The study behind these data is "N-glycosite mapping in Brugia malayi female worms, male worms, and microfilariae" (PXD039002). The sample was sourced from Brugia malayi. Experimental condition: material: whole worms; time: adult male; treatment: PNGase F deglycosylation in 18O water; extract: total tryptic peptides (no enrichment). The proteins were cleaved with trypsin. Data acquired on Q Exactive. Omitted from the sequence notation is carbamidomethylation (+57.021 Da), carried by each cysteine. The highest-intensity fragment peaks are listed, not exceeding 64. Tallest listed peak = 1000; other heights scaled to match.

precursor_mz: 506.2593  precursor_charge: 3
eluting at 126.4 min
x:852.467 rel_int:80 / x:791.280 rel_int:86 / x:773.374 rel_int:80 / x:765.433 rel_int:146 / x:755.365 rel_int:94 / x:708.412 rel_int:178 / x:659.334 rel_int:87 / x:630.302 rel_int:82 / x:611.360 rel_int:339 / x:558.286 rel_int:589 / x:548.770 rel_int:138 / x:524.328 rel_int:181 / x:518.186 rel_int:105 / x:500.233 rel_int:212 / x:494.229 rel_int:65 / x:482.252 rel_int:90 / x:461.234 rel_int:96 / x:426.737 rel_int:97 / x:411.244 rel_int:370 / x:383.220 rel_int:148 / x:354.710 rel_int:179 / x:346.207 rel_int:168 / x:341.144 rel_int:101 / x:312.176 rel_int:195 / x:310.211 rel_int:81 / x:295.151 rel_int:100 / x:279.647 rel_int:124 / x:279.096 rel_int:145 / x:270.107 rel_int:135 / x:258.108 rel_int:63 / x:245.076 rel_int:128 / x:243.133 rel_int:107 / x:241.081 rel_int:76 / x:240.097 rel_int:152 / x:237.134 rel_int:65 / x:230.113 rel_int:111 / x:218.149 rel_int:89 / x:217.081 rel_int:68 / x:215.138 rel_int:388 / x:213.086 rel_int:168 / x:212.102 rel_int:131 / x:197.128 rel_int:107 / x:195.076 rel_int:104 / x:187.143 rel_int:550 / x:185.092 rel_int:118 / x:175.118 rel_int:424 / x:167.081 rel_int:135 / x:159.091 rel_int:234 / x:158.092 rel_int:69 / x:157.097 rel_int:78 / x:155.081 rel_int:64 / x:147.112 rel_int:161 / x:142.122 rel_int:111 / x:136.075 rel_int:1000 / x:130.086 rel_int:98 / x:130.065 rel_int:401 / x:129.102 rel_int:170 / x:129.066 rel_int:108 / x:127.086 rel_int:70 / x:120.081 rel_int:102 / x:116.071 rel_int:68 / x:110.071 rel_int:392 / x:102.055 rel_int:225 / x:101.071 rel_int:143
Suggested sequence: ITIEWTNTPDGAAK [very strong, 99%]
Chemical formula: C67H105N17O23
Calculated monoisotopic mass: 1515.7569 Da
Precursor mass error: -0.6 ppm
Matched intensity: 33%
Matched peaks: Imm-E 102.055, y1-H2O 129.102, y1-NH3 130.086, y1 147.112, Imm-W 159.091, a2 187.143, b2-H2O 197.128, b2 215.138, y2 218.149, int(PDG) 270.107, y6²⁺ 279.647, b3-H2O 310.211, int(PDGA) 341.144, y4 346.207, y5 461.234, y6 558.286, y7 659.334, y8-H2O 755.365, y8 773.374
Apparently also in the isolation window: QEYDESGPSIVHR (3+, m/z 506.24): y1 175.118, b2 258.108, y2 312.176, y3 411.244, y4 524.328, y5 611.360, y6 708.412, y7 765.433, y8 852.467